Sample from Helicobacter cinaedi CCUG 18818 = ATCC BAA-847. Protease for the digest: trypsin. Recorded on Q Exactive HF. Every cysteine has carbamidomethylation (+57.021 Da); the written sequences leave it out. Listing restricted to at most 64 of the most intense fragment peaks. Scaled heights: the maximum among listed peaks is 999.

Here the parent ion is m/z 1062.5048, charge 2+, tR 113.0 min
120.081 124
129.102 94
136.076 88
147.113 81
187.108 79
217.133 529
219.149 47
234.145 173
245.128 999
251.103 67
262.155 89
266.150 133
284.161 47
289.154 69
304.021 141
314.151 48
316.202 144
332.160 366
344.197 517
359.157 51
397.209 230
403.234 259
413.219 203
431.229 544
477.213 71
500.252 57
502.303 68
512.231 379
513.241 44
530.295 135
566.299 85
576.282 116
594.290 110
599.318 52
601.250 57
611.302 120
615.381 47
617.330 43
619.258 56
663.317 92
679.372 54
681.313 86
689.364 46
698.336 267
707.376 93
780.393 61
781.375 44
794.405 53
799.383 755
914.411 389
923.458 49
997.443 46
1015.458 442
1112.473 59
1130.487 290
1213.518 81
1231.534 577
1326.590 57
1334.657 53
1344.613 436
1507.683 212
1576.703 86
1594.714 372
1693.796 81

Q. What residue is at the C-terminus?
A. K, lysine.

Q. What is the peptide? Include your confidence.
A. VSPFVSYLTDTN[Deamidated]TSVDYSK
Assignment confidence: 0.99

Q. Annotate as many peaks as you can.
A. PF internal = 245.128; y7 = 799.383; y11 = 1231.534; b4 = 431.229; PF-CO internal = 217.133; PFV internal = 344.197; y9 = 1015.458; y12 = 1344.613; y8 = 914.411; y4 = 512.231; y14 = 1594.714; SPF internal = 332.160; y10 = 1130.487; y6 = 698.336; a4 = 403.234; y3 = 397.209; y13 = 1507.683; b4-H2O = 413.219; y2 = 234.145; b5 = 530.295; b3-H2O = 266.150; immonium F = 120.081; y5 = 611.302; PFVSY internal = 594.290; y1-H2O = 129.102; PFVSYL internal = 707.376; immonium Y = 136.076; y6-NH3 = 681.313; y14-H2O = 1576.703; y1 = 147.113; y11-H2O = 1213.518; b2 = 187.108; a5 = 502.303; SY internal = 251.103; b7 = 780.393; y10-H2O = 1112.473; b6-H2O = 599.318; SPF-H2O internal = 314.151; b3 = 284.161; y9-H2O = 997.443; y7-H2O = 781.375; b6 = 617.330

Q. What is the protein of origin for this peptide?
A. Outer membrane protein (HCBAA847_0961, A0AAI8MM87), residues 213 to 231.

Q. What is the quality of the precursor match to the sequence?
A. The expected m/z is 1062.5046, making the error +0.2 ppm.